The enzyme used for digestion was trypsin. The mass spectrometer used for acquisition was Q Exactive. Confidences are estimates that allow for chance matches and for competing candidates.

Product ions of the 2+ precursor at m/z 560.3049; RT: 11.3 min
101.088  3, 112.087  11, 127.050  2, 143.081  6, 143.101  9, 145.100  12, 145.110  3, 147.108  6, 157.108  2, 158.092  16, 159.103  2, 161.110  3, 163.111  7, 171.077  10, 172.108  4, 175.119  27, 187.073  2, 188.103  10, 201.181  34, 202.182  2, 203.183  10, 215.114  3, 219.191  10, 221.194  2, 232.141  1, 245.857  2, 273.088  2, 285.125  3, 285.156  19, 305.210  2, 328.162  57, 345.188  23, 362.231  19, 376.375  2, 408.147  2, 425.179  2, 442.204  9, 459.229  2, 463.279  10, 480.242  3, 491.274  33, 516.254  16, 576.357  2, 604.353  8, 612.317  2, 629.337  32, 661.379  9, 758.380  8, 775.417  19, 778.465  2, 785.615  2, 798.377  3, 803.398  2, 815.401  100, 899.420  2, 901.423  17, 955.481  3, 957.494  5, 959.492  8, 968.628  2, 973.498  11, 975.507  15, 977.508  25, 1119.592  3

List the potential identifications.
(+304.21)-GEIGNP(+15.99)GR (fairly high)

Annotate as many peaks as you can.
112.087 imm. R-NH3, 143.081 internal-P(+15.99)G-CO, 157.108 y1-H2O, 158.092 y1-NH3, 171.077 internal-P(+15.99)G, 175.119 y1, 215.114 y2-NH3, 232.141 y2, 285.156 internal-IGN, 305.210 cleaved tag, 328.162 y3-NH3, 345.188 y3, 362.231 b1, 442.204 y4-NH3, 459.229 y4, 463.279 a2, 491.274 b2, 516.254 y5, 576.357 a3, 604.353 b3, 612.317 y6-NH3, 629.337 y6, 661.379 b4, 758.380 y7, 775.417 b5

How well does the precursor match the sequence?
With a calculated m/z of 560.3066, the error comes to -3.1 ppm.

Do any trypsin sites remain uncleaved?
No missed cleavages.

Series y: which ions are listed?
y1, y2, y3, y4, y5, y6 and y7.